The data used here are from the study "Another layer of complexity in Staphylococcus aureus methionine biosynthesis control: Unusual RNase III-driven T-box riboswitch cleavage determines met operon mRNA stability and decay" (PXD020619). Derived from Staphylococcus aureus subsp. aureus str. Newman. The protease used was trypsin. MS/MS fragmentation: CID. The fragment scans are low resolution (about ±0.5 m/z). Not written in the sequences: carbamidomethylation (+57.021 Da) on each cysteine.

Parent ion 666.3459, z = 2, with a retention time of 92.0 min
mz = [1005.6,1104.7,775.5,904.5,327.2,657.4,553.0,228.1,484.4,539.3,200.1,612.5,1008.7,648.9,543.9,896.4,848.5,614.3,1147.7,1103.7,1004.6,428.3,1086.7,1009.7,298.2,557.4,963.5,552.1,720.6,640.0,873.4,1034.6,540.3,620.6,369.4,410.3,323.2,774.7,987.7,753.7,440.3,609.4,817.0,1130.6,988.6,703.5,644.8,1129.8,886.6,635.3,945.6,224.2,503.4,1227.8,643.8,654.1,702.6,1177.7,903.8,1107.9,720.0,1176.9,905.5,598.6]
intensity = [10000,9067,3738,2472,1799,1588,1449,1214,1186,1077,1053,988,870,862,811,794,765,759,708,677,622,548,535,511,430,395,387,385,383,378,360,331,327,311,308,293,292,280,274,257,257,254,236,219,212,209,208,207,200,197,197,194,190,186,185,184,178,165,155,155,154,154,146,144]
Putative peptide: NIVTEYQDALR(+10) (confidence 0.99)
Modified residues: a heavy SILAC label on R11 | Formula: C51[13C]6H92N12[15N]4O20 | Error: +1.2 ppm | Share of listed intensity explained: 78% | Bond coverage: 10 of 10 | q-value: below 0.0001 | Source protein: 6-phosphogluconate dehydrogenase, decarboxylating (gnd, Q931R3) | Position in protein: 394-404 | Organism: Staphylococcus aureus | Residues whose order the peaks leave open: none
Ion assignments:
mz,ion
200.1,a2
228.1,b2
327.2,b3
369.4,y3
410.3,b4-H2O
428.3,b4
484.4,y4
539.3,b5-H2O
543.9,y9-H2O^2
553.0,y9^2
557.4,b5
609.4,y10^2
612.5,y5
657.4,parent-H2O^2
703.5,b6-NH3
775.5,y6
848.5,b7
904.5,y7
905.5,y7 13C
963.5,b8
987.7,y8-H2O
1005.6,y8
1034.6,b9
1086.7,y9-H2O
1104.7,y9
1129.8,b10-H2O
1130.6,b10-NH3
1147.7,b10